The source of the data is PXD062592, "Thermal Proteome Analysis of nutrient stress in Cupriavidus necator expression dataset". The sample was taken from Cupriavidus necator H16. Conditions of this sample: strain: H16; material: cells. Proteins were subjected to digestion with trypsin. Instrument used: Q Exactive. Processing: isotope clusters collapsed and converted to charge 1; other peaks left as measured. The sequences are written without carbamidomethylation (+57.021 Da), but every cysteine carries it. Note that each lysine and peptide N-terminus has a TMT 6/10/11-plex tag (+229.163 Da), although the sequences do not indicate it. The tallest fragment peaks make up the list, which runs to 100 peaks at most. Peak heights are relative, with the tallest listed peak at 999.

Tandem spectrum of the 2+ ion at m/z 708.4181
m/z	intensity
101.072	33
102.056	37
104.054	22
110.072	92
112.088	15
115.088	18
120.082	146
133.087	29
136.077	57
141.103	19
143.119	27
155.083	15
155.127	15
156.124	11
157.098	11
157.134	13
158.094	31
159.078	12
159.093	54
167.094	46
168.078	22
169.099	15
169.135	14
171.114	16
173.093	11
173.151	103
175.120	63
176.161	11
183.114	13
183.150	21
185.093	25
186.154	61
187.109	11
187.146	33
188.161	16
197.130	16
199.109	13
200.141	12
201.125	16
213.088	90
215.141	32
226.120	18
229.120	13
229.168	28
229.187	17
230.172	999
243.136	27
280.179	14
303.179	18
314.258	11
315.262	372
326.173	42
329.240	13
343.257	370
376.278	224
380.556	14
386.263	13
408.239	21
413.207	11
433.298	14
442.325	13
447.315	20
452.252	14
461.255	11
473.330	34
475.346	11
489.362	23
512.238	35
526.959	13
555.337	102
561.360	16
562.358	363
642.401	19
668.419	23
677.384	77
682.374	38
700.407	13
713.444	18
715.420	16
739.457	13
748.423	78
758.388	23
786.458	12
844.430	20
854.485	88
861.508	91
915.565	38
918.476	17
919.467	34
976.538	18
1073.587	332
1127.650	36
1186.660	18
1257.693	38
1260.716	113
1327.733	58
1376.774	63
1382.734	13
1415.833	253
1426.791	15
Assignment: IPDIADWK, high, 99%
Mods: only the fixed ones
Formula: C61[13C]8H108N12[15N]2O17
Precursor error: -0.7 ppm
Cleavages seen: 7 of 7
Protein match: Phosphoserine aminotransferase (serC, Q0KDI3)
Species: Cupriavidus necator
Peak annotations: {"immonium W": 159.09, "cleaved tag": 230.17, "a1": 315.26, "int PDI": 326.17, "b1": 343.26, "y1": 376.28, "int PDIAD": 512.24, "b3": 555.34, "y2": 562.36, "b4": 668.42, "y3": 677.38, "b5": 739.46, "y4": 748.42, "b6": 854.49, "y5": 861.51, "y6": 976.54, "y7": 1073.59, "p": 1415.83}